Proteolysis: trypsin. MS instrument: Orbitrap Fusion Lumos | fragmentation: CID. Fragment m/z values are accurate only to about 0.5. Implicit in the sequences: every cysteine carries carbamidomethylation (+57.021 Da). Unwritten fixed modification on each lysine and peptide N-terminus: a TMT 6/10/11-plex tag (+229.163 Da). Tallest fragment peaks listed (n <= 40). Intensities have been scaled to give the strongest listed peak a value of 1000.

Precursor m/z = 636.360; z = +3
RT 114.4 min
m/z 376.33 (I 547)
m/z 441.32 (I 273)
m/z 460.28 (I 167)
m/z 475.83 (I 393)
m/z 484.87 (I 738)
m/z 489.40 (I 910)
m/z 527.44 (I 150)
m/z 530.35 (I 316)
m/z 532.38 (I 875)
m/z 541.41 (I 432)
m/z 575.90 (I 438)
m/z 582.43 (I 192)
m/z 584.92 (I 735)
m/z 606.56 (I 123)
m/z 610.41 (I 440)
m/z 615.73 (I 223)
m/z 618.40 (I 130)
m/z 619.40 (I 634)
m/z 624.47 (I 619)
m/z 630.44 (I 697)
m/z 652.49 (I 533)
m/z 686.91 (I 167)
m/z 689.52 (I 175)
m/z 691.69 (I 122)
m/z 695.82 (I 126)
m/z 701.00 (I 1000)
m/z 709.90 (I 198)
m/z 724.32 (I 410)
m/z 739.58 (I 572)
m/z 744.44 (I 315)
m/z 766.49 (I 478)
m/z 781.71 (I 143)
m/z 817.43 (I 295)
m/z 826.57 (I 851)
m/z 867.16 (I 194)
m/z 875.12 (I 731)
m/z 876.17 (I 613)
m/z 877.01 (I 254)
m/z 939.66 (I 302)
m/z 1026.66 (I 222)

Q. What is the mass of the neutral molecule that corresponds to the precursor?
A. 1906.058 Da; that is (m/z − 1.00728) times 3.

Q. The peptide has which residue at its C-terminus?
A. Lysine, K.

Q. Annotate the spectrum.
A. 376.33 -> y1; 441.32 -> b6²⁺; 460.28 -> y10³⁺; 484.87 -> b7²⁺; 489.40 -> y2; 530.35 -> b3; 541.41 -> b8²⁺; 582.43 -> y8²⁺; 584.92 -> b9²⁺; 630.44 -> precursor-H2O³⁺; 652.49 -> y3; 689.52 -> y10²⁺; 709.90 -> b11²⁺; 739.58 -> y4; 744.44 -> b5; 766.49 -> b12²⁺; 826.57 -> y5; 939.66 -> y6; 1026.66 -> y7

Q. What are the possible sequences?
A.
1) ANDLTHSLSSYLK - 0.99

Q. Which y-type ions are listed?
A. y1, y2, y3, y4, y5, y6, y7, y8 and y10.

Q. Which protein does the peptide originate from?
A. Protein CMSS1 (CMSS1, Q9BQ75), residues 125 to 137.